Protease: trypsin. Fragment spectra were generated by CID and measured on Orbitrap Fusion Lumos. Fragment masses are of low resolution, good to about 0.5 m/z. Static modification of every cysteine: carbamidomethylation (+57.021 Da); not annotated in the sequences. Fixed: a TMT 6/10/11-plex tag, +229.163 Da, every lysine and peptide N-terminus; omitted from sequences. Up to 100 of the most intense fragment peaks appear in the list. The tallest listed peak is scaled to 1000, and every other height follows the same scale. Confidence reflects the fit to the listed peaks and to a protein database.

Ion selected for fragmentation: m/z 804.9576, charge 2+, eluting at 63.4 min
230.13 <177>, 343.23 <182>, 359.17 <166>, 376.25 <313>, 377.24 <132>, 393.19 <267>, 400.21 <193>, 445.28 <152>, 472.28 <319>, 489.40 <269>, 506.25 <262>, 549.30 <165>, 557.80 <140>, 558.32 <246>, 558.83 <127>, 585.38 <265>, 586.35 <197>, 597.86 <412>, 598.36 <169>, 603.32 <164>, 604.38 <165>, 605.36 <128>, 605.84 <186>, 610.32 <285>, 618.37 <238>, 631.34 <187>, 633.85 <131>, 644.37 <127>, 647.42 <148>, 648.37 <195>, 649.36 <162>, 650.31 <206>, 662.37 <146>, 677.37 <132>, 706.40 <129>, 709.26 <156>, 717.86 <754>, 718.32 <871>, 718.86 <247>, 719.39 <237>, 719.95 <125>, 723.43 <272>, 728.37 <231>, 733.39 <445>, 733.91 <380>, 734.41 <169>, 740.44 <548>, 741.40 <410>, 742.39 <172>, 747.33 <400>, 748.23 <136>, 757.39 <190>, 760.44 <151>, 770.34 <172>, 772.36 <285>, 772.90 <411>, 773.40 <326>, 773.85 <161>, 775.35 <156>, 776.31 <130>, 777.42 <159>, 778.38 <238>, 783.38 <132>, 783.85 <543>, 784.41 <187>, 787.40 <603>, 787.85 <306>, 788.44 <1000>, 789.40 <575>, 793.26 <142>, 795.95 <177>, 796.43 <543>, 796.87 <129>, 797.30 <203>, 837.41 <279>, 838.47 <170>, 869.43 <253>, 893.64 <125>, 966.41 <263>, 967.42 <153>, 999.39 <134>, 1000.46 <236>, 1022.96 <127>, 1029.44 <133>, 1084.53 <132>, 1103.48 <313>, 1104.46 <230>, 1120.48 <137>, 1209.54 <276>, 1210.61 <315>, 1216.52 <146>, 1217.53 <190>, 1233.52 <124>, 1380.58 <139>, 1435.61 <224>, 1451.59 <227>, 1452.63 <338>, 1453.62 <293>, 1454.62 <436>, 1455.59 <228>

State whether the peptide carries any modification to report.
No, none.

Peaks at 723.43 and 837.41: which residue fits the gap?
A residue mass of 114.04, that of asparagine (N), matches the observed gap of 113.98.

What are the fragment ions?
y(3) at 400.21; y(5) at 610.32; y(6) at 723.43; y(7) at 837.41; y(8) at 966.41; y(9) at 1103.48; y(10) at 1216.52; b(1) at 393.19; b(2) at 506.25; b(4) at 772.36; b(6) at 999.39; b(8) at 1209.54; b(10)^2+ at 717.86; y(6)-NH3 at 706.40; b(5)-NH3 at 869.43; parent-H2O^2+ at 795.95; y(7) 13C at 838.47; y(8) 13C at 967.42; y(9) 13C at 1104.46

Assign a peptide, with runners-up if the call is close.
YLHENLPIPQR
Posterior probability: 0.99